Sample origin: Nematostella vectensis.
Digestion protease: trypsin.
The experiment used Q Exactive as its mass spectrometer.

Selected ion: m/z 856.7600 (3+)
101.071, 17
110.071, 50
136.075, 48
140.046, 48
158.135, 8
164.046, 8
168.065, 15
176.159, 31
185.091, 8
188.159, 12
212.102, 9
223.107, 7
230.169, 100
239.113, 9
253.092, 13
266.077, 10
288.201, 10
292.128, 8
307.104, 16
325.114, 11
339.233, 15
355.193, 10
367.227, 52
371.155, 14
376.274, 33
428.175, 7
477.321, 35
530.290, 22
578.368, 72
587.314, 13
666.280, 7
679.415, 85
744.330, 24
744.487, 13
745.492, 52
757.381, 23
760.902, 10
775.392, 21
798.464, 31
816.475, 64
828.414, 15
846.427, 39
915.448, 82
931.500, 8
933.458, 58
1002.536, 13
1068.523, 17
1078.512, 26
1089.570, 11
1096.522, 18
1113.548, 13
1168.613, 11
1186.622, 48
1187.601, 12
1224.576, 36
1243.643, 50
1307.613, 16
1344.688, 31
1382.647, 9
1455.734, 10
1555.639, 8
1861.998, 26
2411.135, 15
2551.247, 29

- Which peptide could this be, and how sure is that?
  (+229.16)-HYGSTASYQTGPSADHTTTK(+229.16) [0.99]

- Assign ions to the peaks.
  376.27  y1
477.32  y2
578.37  y3
679.42  y4
816.48  y5
931.50  y6
1002.54  y7
1089.57  y8
1186.62  y9
1243.64  y10
1344.69  y11
367.23  b1
530.29  b2
587.31  b3
775.39  b5
846.43  b6
933.46  b7
1096.52  b8
1224.58  b9
1382.65  b11
798.46  y5-18
1168.61  y9-18
1455.73  y12-17
757.38  b5-18
828.41  b6-18
915.45  b7-18
1078.51  b8-18
1307.61  b10-18
339.23  a1
1068.52  a8
185.09  PS internal
239.11  HT internal
253.09  DH internal
292.13  YQ internal
371.16  PSAD internal
101.07  imm(Q)
110.07  imm(H)
136.08  imm(Y)
230.17  tag ion

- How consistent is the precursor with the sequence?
  A theoretical m/z of 856.7625 puts the error at -3.0 ppm.

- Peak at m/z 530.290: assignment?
  The signal at m/z 530.290 is annotated b2: the first 2 residues (HY), charge 1+.

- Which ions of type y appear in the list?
  y1, y2, y3, y4, y5, y6, y7, y8, y9, y10 and y11.